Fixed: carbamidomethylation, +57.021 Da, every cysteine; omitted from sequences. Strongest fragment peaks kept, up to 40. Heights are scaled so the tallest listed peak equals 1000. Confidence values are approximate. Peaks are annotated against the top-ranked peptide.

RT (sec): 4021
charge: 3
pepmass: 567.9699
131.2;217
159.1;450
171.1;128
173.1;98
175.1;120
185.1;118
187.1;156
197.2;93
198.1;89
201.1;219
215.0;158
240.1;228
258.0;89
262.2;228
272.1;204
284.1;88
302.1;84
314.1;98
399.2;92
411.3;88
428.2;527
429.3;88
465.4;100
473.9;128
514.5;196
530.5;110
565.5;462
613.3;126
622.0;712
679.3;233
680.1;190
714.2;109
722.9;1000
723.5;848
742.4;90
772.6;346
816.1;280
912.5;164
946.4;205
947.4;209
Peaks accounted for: y1+ +R 175.1; y2+ +P 272.1; y3+ +R 428.2; y7++ 465.4; y9++ +TV 565.5; y10++ +I 622.0; y11++ +D 679.3; y12++ +S 722.9; y13++ +V 772.6; y14++ +S 816.1; b2+ +AS 159.1; b3+ +V 258.0; y3-NH3+ 411.3; b3-H2O+ 240.1; a2+ 131.2; y3+ isotope 429.3
Sequence: ASVSDITVCILDRPR (99%)
Precursor mass error: -0.0 ppm; Bonds covered: 10 of 14; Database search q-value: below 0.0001; Protein match: Fructose-1,6-bisphosphatase (glpX, I7FJN7); Position in protein: 180-194; Taxon: Mycolicibacterium smegmatis; Order not shown by the fragments: T7-V8, C9-D12

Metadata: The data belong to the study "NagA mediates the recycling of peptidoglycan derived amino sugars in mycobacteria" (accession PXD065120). Sample species: Mycolicibacterium smegmatis. The sample: material: whole cells; medium: Middlebrook 7H9; time: mid-exponential phase (OD600 0.8); genotype: nagA deletion mutant. Cleaved with trypsin. The mass spectrometer was Orbitrap Fusion. Fragment masses are of low resolution, good to about 0.5 m/z.